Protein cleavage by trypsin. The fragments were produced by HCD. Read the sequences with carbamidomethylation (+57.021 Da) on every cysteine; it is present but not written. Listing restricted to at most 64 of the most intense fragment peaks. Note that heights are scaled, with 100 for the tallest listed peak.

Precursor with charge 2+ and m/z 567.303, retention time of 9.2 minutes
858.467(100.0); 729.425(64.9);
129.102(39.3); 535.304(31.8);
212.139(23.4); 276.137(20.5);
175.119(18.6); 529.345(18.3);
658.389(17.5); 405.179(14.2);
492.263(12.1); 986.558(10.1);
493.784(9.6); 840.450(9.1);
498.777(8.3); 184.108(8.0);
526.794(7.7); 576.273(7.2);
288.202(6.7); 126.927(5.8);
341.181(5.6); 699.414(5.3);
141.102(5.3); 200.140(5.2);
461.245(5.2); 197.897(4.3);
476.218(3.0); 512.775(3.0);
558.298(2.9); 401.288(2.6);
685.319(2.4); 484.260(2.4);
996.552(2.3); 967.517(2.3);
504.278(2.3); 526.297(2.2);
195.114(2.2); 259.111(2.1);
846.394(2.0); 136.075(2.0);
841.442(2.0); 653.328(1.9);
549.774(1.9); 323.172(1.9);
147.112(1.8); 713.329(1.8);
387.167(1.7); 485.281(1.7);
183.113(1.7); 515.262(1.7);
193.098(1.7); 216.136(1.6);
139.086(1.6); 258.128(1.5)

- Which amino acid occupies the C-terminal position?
  That is arginine (R).

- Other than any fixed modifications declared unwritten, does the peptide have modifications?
  Yes, this peptide carries oxidation on M1.

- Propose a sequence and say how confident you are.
  - M(ox)KEAEQLIR | very strong

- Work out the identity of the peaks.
  175.119: y1+
212.139: b2-CH4SO+
258.128: b2-H2O+
259.111: b2-NH3+
276.137: b2+
288.202: y2+
341.181: b3-CH4SO+
387.167: b3-H2O+
401.288: y3+
405.179: b3+
476.218: b4+
493.784: y8++
529.345: y4+
535.304: parent-CH4SO++
558.298: parent-H2O++
658.389: y5+
729.425: y6+
840.450: y7-H2O+
841.442: y7-NH3+
846.394: b7+
858.467: y7+
986.558: y8+